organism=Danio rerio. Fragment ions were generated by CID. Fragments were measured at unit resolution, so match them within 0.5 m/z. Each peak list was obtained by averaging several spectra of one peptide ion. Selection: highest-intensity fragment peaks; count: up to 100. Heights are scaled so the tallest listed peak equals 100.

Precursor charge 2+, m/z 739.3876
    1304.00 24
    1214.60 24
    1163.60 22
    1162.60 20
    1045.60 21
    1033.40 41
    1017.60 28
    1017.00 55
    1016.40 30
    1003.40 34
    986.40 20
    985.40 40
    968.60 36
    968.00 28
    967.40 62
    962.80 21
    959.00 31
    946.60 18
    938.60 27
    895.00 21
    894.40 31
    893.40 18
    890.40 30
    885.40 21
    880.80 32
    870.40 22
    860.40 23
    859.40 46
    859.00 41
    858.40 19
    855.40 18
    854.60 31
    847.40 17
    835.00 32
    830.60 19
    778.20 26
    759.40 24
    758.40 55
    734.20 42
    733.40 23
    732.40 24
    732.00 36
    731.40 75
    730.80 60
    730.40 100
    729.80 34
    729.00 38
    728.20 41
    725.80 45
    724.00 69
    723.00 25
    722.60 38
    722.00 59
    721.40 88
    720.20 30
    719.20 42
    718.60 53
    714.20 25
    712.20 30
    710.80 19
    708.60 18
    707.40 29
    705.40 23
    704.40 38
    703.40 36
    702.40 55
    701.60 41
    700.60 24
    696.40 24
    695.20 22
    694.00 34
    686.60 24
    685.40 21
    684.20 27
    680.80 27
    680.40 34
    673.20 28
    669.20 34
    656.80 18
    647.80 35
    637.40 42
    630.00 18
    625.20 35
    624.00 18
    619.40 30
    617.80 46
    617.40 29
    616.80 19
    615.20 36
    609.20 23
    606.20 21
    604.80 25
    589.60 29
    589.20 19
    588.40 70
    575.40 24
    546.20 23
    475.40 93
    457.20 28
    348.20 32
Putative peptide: AMLESSTGLIQTAR - 99%
Mods: none; Formula: C61H108N18O22S
What each peak is: 475.40 -> y4, 588.40 -> y5, 701.60 -> y6, 758.40 -> y7, 859.40 -> y8, 946.60 -> y9, 1033.40 -> y10, 1162.60 -> y11, 619.40 -> b6, 890.40 -> b9, 1003.40 -> b10, 457.20 -> y4-H2O, 1214.60 -> b12-H2O, 730.40 -> parent-H2O(2+), 759.40 -> y7 isotope, 860.40 -> y8 isotope